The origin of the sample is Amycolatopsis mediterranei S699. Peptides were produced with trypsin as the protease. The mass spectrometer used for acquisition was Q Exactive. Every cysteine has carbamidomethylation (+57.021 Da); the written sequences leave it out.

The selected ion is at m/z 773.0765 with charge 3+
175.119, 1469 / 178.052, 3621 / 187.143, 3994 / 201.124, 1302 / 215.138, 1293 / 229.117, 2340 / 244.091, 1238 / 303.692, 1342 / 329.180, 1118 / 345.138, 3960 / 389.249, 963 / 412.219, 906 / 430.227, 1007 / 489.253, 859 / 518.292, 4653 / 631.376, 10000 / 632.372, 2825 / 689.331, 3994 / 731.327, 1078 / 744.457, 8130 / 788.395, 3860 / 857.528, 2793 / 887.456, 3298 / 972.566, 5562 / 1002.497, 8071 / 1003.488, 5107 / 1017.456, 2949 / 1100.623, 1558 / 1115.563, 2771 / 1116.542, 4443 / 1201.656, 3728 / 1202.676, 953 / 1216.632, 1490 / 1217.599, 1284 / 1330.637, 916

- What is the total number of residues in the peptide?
  Residue count: 20.

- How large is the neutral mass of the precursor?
  2316.208 Da, obtained as 3 × (m/z − 1.00728).

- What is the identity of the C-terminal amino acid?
  Arginine, R.

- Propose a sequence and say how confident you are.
  IDETDKSDLVTQDLLIEITR
Assignment confidence: 0.99

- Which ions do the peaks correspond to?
  175.119 y1+, 389.249 y3+, 518.292 y4+, 631.376 y5+, 744.457 y6+, 972.566 y8+, 1100.623 y9+, 1201.656 y10+, 229.117 b2+, 1017.456 b9+, 1116.542 b10+, 1217.599 b11+, 201.124 a2+, 187.143 int(IT-CO), 215.138 int(IT), 244.091 int(QD), 329.180 int(VTQ), 345.138 int(TQD)

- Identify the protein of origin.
  Starvation-inducible DNA protecting protein (RAM_45510, A0A9R0P7B7), residues 125 to 144.

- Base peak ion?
  The peak at m/z 631.376 comes from y5+, that is, the last 5 residues (IEITR), charge 1+.

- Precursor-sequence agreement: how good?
  We calculate m/z 773.0760, so the error is +0.7 ppm.